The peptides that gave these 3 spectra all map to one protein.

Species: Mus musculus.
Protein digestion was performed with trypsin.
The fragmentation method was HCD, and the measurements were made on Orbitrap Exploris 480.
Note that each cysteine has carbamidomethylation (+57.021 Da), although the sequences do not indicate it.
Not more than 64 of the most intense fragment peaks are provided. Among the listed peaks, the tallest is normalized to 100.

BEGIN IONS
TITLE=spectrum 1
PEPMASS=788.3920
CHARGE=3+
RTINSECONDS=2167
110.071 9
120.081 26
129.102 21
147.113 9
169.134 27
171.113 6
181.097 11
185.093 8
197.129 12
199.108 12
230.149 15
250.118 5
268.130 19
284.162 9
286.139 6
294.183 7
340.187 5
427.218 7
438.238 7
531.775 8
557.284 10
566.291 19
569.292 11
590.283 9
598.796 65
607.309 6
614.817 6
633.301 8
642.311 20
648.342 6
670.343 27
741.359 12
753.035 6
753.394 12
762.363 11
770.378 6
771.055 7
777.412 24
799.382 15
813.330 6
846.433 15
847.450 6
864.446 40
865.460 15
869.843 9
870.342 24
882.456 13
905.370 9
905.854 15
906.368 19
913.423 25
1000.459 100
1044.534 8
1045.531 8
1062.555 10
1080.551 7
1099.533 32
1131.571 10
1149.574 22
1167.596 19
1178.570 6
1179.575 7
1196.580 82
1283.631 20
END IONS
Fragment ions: 147.11 is y1, 294.18 is y2, 569.29 is y5, 670.34 is y6, 799.38 is y7, 913.42 is y8, 1000.46 is y9, 1099.53 is y10, 1196.58 is y11, 598.80 is y11^2, 1283.63 is y12, 642.31 is y12^2, 741.36 is y14^2, 882.46 is b8, 1080.55 is b10, 1167.60 is b11, 129.10 is y1-18, 1178.57 is y11-18, 590.28 is y11-17^2, 633.30 is y12-18^2, 438.24 is b4-18, 777.41 is b7-18, 864.45 is b8-18, 1062.56 is b10-18, 531.78 is b10-18^2, 1149.57 is b11-18, 199.11 is a2, 169.13 is PV-28 internal, 185.09 is SP internal, 197.13 is PV internal, 230.15 is TK internal, 268.13 is SPT-18 internal, 284.16 is SPV internal, 286.14 is SPT internal, 340.19 is PLE internal, 427.22 is PLES internal, 120.08 is imm(F), 1179.58 is y11-18 M+1
Best hit: EPTKPLESPTSPVSNETTSSFK (prob. 99%)

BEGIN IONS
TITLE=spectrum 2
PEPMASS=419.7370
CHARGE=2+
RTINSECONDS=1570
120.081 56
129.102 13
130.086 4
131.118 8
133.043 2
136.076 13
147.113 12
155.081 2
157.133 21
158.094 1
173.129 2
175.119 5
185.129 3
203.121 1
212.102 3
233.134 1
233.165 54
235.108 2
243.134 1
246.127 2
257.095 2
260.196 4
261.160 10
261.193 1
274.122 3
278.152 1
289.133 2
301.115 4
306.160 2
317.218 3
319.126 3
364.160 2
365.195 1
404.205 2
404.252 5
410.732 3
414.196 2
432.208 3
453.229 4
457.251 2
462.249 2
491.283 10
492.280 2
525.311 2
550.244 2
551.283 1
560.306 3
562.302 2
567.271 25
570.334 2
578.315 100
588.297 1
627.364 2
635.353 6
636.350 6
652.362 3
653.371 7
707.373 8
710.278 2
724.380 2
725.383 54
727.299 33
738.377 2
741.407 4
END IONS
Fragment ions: 147.11 is y1, 260.20 is y2, 317.22 is y3, 404.25 is y4, 491.28 is y5, 578.32 is y6, 725.38 is y7, 261.16 is b2, 129.10 is y1-18, 130.09 is y1-17, 560.31 is y6-18, 707.37 is y7-18, 233.17 is a2, 410.73 is prec-18^2, 235.11 is FS internal, 319.13 is SSSG internal, 120.08 is imm(F)
Best hit: LFSSSGLK (prob. 99%)

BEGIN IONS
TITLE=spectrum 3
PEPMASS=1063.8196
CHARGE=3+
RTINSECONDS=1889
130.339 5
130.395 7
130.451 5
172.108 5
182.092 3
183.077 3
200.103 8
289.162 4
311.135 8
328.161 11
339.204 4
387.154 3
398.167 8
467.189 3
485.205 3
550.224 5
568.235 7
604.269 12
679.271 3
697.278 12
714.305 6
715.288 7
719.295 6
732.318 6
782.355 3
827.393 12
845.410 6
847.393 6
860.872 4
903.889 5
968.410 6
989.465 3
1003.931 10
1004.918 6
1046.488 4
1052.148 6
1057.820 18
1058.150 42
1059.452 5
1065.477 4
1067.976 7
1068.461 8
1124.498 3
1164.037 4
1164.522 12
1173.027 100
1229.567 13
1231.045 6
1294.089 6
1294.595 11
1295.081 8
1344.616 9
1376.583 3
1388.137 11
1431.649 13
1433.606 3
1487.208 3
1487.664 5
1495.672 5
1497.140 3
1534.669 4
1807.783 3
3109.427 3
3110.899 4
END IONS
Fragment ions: 289.16 is y2, 604.27 is y5, 719.30 is y6, 847.39 is y7, 989.47 is y9, 1376.58 is y12, 1534.67 is y14, 903.89 is y17^2, 968.41 is y18^2, 1003.93 is y19^2, 1124.50 is y21^2, 1173.03 is y22^2, 1229.57 is y23^2, 1294.09 is y24^2, 1344.62 is y25^2, 1388.14 is y26^2, 1431.65 is y27^2, 1495.67 is y28^2, 200.10 is b2, 328.16 is b3, 732.32 is b7, 845.41 is b8, 1059.45 is y20-17^2, 1164.04 is y22-18^2, 1164.52 is y22-17^2, 182.09 is b2-18, 183.08 is b2-17, 311.14 is b3-17, 398.17 is b4-17, 485.21 is b5-17, 714.31 is b7-18, 715.29 is b7-17, 827.39 is b8-18, 172.11 is a2, 1057.82 is prec-18^3, 1058.15 is prec-17^3, 339.20 is PLQ internal, 1294.60 is y24^2 M+1
Best hit: QAQSSTEIPLQAESGQGTEEEAAKDGEENR (prob. 99%)

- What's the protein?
  A-kinase anchor protein 12 (Akap12, Q9WTQ5).